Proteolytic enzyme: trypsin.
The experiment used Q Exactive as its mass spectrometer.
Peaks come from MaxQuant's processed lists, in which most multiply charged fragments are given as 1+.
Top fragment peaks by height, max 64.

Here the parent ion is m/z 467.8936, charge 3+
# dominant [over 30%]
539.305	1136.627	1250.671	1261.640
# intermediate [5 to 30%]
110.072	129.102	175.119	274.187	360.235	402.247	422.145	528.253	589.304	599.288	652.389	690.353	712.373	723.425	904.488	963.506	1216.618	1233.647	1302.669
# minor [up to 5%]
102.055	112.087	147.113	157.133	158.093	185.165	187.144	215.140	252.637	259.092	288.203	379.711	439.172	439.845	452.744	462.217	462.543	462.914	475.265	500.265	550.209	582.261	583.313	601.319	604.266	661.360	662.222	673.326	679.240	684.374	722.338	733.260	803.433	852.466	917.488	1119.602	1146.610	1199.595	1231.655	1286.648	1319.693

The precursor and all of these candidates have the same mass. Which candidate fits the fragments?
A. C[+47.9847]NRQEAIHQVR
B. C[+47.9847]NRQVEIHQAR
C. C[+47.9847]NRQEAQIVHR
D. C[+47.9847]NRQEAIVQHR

A; C[+47.9847]NRQEAIHQVR. b and y ions that find a matching peak: 12 for A, 6 for B, 9 for C and 10 for D.

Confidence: 0.85
Explained peaks:
102.055: immonium E
110.072: immonium H
112.087: immonium R-NH3
158.093: y1-NH3
175.119: y1
274.187: y2
402.247: y3
422.145: b3
462.217: p-NH3^3
528.253: int. NRQE
539.305: y4
550.209: b4
652.389: y5
662.222: b5-NH3
679.240: b5
723.425: y6
733.260: b6-NH3
852.466: y7
963.506: y8-NH3
1119.602: y9-NH3
1136.627: y9
1233.647: y10-NH3
1250.671: y10